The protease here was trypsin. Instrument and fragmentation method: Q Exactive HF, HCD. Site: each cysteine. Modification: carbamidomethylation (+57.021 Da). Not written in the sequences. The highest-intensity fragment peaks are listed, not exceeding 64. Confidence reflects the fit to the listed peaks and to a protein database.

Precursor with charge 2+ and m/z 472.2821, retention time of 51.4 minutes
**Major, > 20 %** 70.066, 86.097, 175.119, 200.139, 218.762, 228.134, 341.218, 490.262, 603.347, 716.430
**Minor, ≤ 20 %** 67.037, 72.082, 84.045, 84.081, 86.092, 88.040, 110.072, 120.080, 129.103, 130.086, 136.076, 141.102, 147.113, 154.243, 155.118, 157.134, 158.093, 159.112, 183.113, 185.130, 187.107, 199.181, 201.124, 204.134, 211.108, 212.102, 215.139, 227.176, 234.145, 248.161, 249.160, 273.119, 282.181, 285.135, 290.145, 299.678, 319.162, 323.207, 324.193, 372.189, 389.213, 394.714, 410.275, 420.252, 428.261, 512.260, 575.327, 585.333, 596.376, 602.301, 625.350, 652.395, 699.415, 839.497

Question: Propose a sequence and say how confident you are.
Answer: NLLLTVDR
Probability: 99%

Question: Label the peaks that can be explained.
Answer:
y1 175.12
y2 290.15
y3 389.21
y4 490.26
y5 603.35
y6 716.43
b2 228.13
b3 341.22
y1-NH3 158.09
y2-NH3 273.12
y3-NH3 372.19
y5-H2O 585.33
b2-NH3 211.11
b3-H2O 323.21
b3-NH3 324.19
a2 200.14
internal-TV-H2O 183.11
internal-LL-CO 199.18
internal-TV 201.12
internal-LT 215.14
internal-LL 227.18
immonium V 72.08
immonium L/I 86.10
immonium D 88.04

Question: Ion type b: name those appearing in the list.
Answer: b2 and b3.